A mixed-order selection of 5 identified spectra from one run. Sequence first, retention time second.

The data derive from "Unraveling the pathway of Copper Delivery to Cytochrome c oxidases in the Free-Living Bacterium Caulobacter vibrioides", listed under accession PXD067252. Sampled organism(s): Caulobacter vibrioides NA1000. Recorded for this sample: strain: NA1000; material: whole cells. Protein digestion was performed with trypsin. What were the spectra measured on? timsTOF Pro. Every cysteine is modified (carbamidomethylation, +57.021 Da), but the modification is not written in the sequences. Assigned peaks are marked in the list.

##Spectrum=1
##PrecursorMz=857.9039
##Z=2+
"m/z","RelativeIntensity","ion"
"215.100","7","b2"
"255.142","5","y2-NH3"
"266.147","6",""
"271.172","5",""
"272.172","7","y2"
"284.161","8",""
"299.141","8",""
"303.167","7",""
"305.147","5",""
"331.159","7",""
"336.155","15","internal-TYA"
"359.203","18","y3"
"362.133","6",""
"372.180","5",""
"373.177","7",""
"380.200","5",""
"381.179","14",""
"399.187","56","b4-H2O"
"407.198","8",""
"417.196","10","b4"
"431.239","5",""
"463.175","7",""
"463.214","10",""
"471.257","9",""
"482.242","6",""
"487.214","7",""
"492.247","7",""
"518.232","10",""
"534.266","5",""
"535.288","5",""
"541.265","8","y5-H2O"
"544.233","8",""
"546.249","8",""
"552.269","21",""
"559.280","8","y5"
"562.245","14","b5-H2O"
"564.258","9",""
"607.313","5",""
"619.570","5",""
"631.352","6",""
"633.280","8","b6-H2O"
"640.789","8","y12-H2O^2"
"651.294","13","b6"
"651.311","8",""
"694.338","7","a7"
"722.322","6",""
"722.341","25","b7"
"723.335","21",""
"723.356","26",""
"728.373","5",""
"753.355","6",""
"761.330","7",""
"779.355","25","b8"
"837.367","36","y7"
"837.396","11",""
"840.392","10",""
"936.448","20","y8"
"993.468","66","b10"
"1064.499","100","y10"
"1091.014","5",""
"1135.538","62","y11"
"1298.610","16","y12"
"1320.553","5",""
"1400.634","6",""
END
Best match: DVTTYAAGVDYQ[Deamidated]ASPR (confidence 95%)
Retention time: 31.5 min

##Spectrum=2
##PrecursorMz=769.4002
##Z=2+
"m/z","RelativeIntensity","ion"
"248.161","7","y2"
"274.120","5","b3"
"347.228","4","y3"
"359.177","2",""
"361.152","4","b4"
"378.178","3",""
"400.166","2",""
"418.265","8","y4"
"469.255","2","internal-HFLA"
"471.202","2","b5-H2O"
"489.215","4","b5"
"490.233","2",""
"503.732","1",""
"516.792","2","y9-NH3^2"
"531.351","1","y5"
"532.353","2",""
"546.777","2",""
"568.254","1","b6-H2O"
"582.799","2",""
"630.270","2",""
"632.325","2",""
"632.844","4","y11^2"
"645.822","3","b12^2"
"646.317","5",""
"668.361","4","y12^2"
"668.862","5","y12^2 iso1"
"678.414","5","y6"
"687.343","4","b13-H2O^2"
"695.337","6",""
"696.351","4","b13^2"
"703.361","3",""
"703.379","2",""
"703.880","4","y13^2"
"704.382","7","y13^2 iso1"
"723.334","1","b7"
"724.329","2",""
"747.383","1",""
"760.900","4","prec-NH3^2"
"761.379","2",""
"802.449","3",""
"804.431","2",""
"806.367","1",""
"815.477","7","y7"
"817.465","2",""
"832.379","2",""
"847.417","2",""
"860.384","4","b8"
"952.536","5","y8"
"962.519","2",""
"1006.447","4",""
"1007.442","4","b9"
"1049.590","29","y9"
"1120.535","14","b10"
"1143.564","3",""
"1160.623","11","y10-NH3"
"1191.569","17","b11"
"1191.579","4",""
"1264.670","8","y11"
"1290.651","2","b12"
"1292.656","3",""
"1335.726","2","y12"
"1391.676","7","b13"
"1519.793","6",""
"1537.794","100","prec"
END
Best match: MAASQPHHFLAVTK (confidence 99%)
Retention time: 36.4 min

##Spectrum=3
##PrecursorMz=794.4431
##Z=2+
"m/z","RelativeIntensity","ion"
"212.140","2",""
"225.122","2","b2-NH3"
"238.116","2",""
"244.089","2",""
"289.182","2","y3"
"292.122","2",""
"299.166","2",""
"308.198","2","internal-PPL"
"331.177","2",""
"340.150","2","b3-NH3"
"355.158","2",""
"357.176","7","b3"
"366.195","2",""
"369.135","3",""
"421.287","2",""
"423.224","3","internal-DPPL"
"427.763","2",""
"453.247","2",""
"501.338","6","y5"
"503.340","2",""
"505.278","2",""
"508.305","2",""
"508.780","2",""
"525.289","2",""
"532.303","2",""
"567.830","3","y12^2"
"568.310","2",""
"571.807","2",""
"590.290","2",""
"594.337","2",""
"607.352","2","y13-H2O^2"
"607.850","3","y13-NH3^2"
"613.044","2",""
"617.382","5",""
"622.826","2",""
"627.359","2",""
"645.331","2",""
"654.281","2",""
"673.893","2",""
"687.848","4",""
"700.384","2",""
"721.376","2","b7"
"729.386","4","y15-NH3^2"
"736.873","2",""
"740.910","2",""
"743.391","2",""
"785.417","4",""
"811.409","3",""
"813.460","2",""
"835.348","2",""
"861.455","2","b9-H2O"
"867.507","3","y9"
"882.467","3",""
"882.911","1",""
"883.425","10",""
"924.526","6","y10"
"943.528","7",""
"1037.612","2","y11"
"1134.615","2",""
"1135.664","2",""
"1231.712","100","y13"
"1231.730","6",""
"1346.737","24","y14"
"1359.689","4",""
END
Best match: IQDPPLGTGHAVLAAK (confidence 99%)
Retention time: 37.1 min

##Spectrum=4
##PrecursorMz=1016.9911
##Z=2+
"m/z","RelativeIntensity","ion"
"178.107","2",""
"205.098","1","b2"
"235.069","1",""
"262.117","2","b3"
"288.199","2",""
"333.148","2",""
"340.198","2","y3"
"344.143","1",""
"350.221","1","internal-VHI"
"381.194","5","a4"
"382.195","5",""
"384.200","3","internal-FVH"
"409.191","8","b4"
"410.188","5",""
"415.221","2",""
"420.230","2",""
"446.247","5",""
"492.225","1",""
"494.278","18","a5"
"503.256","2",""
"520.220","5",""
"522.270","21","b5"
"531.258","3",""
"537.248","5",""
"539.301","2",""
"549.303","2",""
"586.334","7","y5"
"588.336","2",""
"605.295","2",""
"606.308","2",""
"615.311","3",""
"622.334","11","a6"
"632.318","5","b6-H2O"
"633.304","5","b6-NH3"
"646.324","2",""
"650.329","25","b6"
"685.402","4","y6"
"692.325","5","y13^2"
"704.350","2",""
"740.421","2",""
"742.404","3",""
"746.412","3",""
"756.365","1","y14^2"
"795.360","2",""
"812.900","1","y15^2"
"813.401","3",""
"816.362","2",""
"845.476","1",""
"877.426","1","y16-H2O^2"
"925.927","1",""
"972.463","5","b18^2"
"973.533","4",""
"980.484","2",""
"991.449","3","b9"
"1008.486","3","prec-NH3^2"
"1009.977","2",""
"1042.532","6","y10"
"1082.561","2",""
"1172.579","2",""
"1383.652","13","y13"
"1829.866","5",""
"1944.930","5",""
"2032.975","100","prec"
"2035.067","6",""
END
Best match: GFGFIQPEDGGQDVFVHIA (confidence 99%)
Retention time: 45.3 min

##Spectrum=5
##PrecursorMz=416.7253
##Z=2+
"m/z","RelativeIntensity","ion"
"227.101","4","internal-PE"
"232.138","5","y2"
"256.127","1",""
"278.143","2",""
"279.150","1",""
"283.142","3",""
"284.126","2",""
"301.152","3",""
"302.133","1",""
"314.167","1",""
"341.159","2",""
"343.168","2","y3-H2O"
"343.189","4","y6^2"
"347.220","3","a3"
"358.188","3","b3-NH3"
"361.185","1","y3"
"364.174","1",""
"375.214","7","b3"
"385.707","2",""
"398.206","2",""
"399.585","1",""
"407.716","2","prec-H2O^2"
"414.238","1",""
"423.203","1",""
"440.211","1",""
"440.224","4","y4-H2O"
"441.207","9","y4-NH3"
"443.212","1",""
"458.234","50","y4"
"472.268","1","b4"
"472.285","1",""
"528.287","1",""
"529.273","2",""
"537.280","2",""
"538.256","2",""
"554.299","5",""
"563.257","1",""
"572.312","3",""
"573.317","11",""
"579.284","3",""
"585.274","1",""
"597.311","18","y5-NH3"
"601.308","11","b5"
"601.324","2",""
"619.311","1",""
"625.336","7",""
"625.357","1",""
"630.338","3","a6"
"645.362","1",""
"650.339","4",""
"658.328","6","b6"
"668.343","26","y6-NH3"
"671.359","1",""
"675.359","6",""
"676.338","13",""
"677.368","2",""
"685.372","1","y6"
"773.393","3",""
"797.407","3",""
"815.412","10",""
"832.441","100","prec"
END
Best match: FARPEGR (confidence 98%)
Retention time: 12.9 min